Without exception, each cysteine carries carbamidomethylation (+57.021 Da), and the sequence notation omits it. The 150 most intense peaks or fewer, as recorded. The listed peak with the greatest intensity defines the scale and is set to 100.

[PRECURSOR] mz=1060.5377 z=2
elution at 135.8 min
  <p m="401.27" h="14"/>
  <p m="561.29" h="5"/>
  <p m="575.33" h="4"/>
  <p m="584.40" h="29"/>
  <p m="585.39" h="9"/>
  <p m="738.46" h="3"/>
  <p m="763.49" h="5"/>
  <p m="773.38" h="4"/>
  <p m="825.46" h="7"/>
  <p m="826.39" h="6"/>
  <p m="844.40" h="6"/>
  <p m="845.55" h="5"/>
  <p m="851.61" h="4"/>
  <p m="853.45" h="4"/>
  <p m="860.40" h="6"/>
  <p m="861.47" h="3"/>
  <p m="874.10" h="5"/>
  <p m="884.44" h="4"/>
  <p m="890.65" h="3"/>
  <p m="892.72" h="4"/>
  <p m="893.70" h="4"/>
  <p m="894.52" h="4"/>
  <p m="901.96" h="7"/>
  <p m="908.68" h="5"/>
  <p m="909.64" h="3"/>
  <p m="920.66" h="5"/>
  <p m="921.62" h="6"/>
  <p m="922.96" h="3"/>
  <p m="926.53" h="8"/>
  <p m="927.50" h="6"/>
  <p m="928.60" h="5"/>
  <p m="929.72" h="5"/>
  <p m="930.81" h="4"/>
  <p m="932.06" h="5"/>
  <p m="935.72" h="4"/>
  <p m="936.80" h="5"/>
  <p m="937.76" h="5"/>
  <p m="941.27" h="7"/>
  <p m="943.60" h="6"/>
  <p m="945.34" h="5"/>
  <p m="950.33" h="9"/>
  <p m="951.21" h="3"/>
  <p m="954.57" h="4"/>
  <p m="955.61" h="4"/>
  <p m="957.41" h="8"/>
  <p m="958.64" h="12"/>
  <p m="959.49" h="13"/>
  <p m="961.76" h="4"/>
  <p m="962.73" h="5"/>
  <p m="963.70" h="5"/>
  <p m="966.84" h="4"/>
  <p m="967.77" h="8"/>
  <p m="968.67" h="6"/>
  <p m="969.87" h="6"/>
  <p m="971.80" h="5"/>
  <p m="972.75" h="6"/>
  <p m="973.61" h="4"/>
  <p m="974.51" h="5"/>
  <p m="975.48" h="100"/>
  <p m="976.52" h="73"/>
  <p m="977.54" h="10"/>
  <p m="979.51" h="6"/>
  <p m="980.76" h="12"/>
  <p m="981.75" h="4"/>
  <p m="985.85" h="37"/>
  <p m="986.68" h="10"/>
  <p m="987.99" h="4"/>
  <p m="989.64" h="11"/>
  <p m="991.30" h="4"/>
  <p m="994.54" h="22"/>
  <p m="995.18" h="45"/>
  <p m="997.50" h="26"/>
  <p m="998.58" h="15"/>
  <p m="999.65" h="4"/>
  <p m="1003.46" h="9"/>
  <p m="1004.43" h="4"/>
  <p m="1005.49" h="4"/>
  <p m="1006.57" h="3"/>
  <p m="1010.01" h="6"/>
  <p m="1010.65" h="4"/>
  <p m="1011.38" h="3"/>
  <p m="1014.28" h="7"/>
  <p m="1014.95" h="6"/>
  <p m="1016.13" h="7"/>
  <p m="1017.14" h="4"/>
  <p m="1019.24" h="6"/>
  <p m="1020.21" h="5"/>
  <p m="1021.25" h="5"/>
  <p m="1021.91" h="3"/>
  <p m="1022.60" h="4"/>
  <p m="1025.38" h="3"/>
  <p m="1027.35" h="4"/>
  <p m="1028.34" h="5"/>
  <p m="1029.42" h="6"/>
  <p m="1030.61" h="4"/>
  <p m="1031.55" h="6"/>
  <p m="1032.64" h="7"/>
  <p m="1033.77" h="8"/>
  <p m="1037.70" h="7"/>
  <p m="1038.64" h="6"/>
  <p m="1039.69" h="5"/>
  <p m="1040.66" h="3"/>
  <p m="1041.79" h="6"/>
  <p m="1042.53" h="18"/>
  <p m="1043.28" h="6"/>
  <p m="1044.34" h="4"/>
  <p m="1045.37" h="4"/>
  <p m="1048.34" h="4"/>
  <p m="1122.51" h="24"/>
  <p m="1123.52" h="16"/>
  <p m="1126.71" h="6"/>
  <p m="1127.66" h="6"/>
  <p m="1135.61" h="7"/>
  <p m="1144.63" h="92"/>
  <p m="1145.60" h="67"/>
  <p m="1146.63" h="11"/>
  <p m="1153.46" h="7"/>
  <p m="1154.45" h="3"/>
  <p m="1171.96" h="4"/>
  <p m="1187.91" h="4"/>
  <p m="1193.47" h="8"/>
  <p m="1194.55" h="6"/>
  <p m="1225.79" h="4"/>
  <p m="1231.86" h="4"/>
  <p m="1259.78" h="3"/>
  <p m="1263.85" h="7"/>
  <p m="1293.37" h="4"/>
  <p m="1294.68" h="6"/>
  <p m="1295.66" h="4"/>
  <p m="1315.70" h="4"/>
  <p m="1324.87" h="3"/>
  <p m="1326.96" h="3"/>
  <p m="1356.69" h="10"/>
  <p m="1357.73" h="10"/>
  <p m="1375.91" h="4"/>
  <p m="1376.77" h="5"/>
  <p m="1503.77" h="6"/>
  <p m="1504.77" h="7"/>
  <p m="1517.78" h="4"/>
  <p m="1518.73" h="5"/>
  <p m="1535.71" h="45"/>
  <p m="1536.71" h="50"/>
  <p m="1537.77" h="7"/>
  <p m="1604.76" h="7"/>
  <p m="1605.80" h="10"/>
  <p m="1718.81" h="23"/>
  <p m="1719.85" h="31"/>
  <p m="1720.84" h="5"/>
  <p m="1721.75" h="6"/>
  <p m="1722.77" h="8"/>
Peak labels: [(401.27, "y4"), (976.52, "y9"), (1123.52, "y10 +F"), (1536.71, "y15"), (1722.77, "y16 +W"), (975.48, "y18^2+ +KV"), (584.40, "b5"), (738.46, "b7 +PG"), (825.46, "b8 +S"), (926.53, "b9 +T"), (997.50, "b10 +A"), (1144.63, "b11 +F"), (1356.69, "b13 +PD"), (1503.77, "b14 +F"), (1604.76, "b15 +T"), (1719.85, "b16 +N[+0.9840]"), (1518.73, "y15-H2O"), (979.51, "b10-H2O"), (1126.71, "b11-H2O"), (959.49, "y9-NH3 or b18^2+"), (995.18, "b19^2+ or y19-H2O^2+"), (585.39, "b5 13C"), (977.54, "y9 13C"), (998.58, "b10 13C"), (1145.60, "b11 13C"), (1357.73, "b13 13C"), (1504.77, "b14 13C"), (1537.77, "y15 13C"), (1720.84, "b16 13C")]
Best match: IGKVWPGSTAFPDFTN[+0.9840]PTAL
ID confidence: fair, 80%
Precursor neutral mass: 2119.061 Da

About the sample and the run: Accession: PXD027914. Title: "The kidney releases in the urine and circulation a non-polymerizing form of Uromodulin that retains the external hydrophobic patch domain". Organism: Homo sapiens. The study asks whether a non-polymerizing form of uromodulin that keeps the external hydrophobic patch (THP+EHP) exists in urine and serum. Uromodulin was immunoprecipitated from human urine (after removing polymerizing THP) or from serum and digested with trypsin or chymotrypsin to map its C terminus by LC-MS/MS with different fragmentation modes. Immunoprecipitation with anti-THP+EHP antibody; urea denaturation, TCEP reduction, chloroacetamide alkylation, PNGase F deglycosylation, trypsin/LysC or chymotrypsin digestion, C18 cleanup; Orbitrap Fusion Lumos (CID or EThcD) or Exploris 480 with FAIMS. Recorded for this sample: method: Orbitrap Fusion Lumos, chymotrypsin digest, CID. Proteins were cut into peptides with chymotrypsin. MS2 fragmentation method: CID. Fragment tolerance: 0.5 m/z.